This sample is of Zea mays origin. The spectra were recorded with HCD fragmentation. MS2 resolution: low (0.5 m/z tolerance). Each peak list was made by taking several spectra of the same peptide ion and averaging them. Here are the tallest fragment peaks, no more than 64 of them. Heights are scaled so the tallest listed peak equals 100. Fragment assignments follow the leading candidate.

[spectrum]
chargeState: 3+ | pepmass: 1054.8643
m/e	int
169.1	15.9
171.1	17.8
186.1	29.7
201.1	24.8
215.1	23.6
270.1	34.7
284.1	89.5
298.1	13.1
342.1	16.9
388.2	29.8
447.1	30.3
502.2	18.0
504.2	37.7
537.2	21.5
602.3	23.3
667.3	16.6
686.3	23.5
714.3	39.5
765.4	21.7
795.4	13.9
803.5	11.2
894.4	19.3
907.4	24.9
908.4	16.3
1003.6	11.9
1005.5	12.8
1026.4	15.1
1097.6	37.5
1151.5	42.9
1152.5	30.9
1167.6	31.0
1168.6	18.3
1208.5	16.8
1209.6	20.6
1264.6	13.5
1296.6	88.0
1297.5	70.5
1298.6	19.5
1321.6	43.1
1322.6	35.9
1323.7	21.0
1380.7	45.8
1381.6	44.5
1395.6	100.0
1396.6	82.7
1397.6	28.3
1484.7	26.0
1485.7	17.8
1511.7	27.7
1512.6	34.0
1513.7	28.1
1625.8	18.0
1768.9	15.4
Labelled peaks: y_3 at 388.2 | y_5 at 602.3 | y_6 at 765.4 | y_7 at 894.4 | y_9 at 1151.5 | y_10 at 1264.6 | y_11 at 1321.6 | y_12 at 1484.7 | b_7 at 714.3 | b_12 at 1167.6 | b_13 at 1296.6 | b_14 at 1395.6 | y_8-NH3 at 1005.5 | a_7 at 686.3 | y_9 isotope at 1152.5 | b_12 isotope at 1168.6 | b_13 isotope at 1297.5 | y_11 isotope at 1322.6 | b_14 isotope at 1396.6 | y_12 isotope at 1485.7
Peptide: AATVFSHPDVAAEVPWYGIEQEYTLLQK (0.90)
Modified residues: none | Calculated monoisotopic mass: 3161.5710 Da | Intensity explained: 48% | Bond coverage: 12 of 27 | From protein: Glutamine synthetase root isozyme 5 (GS1-5, P38563) | Organism: Zea mays | Residues whose order the peaks leave open: A1-H7, P8-A12, P15-W16, E20-Q21, T24-L25, L26-K28